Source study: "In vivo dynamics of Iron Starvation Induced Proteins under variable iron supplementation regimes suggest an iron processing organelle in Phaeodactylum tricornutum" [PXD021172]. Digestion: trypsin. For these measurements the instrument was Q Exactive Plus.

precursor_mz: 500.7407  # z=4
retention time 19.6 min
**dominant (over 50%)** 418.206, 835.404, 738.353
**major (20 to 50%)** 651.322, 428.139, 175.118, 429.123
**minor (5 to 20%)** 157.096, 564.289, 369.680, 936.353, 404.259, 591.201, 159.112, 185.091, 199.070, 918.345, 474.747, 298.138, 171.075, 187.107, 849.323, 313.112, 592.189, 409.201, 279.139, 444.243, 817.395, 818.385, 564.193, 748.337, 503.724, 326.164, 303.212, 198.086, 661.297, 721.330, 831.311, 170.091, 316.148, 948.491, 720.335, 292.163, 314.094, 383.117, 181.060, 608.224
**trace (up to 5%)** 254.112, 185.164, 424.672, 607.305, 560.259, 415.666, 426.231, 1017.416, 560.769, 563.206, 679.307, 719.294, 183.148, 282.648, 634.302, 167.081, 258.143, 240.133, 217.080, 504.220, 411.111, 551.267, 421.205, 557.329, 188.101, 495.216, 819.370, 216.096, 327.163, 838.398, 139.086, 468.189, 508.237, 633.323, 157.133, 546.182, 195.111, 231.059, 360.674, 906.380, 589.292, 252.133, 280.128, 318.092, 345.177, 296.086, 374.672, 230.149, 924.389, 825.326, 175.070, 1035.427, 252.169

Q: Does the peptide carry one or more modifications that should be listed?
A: Affirmative: carbamidomethylation on C14.

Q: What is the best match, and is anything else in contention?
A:
1. QSDDYKESVLPSSC(cam)TKR [99%]

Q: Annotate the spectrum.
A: 157.096 int. PS-28; 159.112 int. SV-28; 167.081 int. PS-18; 175.070 int. SS; 175.118 y1; 185.091 int. PS; 187.107 int. SV; 188.101 a2; 198.086 b2-18; 199.070 b2-17; 216.096 b2; 217.080 int. ES; 230.149 int. TK; 231.059 int. DD; 240.133 int. KE-18; 258.143 int. KE; 279.139 y7(3+); 282.648 y4(2+); 292.163 int. YK; 298.138 int. ESV-18; 303.212 y2; 313.112 b3-18; 314.094 b3-17; 316.148 int. ESV; 318.092 int. SDD; 326.164 y5(2+); 327.163 int. KES-18; 345.177 int. KES; 360.674 y6-18(2+); 369.680 y6(2+); 404.259 y3; 409.201 y7-18(2+); 418.206 y7(2+); 421.205 int. YKE; 424.672 b7-18(2+); 428.139 b4-18; 429.123 b4-17; 444.243 int. KESV; 468.189 b8-18(2+); 474.747 y8(2+); 508.237 int. YKES; 564.289 y4; 591.201 b5-18; 592.189 b5-17; 651.322 y5; 661.297 int. PSSC(cam)TK; 719.294 b6-18; 720.335 y6-18; 721.330 y6-17; 738.353 y6; 817.395 y7-18; 818.385 y7-17; 835.404 y7; 849.323 b7-17; 936.353 b8-17; 948.491 y8; 1035.427 b9-17

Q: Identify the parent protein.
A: Transketolase (PTTT1_LOCUS46362, A0A8J9SVE5), residues 611 to 627 (not unique: other genes encoding it, 1).

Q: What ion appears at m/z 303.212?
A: The peak at m/z 303.212 belongs to y2, i.e. the last 2 residues (KR), charge 1+.